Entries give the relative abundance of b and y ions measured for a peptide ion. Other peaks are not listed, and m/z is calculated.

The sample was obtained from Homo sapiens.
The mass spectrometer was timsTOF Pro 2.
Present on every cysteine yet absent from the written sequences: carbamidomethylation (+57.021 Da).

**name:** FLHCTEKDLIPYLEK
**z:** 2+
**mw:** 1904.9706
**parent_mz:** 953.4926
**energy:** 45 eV
peak_mz | INTENSITY | ion
:--- | :--- | :---
147.11 | 98 | y_1
276.16 | 42 | y_2
389.24 | 100 | y_3
398.22 | 49 | b_3
552.30 | 18 | y_4
649.36 | 55 | y_5
659.30 | 25 | b_5
762.44 | 18 | y_6
990.55 | 40 | y_8
1031.46 | 18 | b_8
1118.65 | 44 | y_9
1144.55 | 20 | b_9
1257.63 | 20 | b_10
1508.77 | 22 | y_12
//

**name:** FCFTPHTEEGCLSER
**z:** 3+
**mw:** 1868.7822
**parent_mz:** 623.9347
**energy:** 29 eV
peak_mz | INTENSITY | ion
:--- | :--- | :---
304.16 | 12 | y_2
308.11 | 26 | b_2
391.19 | 16 | y_3
504.28 | 12 | y_4
510.72 | 10 | b_8^2
575.24 | 11 | b_9^2
609.26 | 52 | y_10^2
657.79 | 100 | y_11^2
664.31 | 13 | y_5
708.31 | 30 | y_12^2
721.33 | 22 | y_6
781.85 | 44 | y_13^2
790.33 | 22 | b_6
850.37 | 22 | y_7
861.86 | 15 | y_14^2
891.38 | 14 | b_7
979.41 | 13 | y_8
1080.46 | 14 | y_9
1217.52 | 22 | y_10
1314.57 | 22 | y_11
//

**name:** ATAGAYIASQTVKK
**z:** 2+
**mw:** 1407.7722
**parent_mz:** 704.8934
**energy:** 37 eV
peak_mz | INTENSITY | ion
:--- | :--- | :---
244.13 | 17 | b_3
275.21 | 19 | y_2
301.15 | 7 | b_4
372.19 | 34 | b_5
374.28 | 10 | y_3
475.32 | 6 | y_4
535.25 | 29 | b_6
603.38 | 20 | y_5
648.34 | 31 | b_7
690.41 | 62 | y_6
719.37 | 16 | b_8
761.45 | 100 | y_7
874.54 | 64 | y_8
1037.60 | 47 | y_9
1108.64 | 17 | y_10
1165.66 | 25 | y_11
1236.69 | 36 | y_12
//

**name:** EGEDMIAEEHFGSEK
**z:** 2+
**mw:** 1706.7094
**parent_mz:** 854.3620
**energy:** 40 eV
peak_mz | INTENSITY | ion
:--- | :--- | :---
316.11 | 25 | b_3
363.19 | 69 | y_3
420.21 | 92 | y_4
431.14 | 78 | b_4
562.18 | 61 | b_5
567.28 | 100 | y_5
675.27 | 29 | b_6
704.34 | 42 | y_6
746.30 | 12 | b_7
833.38 | 16 | y_7
962.42 | 72 | y_8
1004.39 | 29 | b_9
1033.46 | 64 | y_9
1141.45 | 13 | b_10
1146.54 | 51 | y_10
1277.58 | 31 | y_11
1288.52 | 27 | b_11
1345.54 | 27 | b_12
1392.61 | 58 | y_12
1432.57 | 29 | b_13
//

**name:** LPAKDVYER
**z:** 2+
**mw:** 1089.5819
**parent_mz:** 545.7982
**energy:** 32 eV
peak_mz | INTENSITY | ion
:--- | :--- | :---
304.16 | 25 | y_2
410.28 | 14 | b_4
467.22 | 13 | y_3
525.30 | 7 | b_5
566.29 | 59 | y_4
681.32 | 100 | y_5
809.42 | 47 | y_6
880.45 | 83 | y_7
977.51 | 15 | y_8
//